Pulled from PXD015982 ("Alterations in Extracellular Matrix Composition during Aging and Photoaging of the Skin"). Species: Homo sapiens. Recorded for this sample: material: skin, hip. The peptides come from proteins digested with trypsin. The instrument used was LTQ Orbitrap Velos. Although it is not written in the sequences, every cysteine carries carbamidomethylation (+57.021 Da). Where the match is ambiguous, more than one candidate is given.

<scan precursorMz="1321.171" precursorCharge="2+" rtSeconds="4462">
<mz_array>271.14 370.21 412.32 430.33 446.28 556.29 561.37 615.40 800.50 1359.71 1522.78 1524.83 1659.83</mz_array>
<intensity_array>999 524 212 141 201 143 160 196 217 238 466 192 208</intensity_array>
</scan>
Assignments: 446.28 y4, 800.50 y7 +IIQ, 1359.71 y12, 1522.78 y13 +Y, 1659.83 y14 +H, 271.14 b2 +(carb)-NL, 370.21 b3 +V, 556.29 b4 +W
Match: (carb)-NLVWNAGALHYSDEVEIIQGLTR
Estimated confidence: 40%
Could also be: other, probability 60%
Precursor neutral mass: 2640.327 Da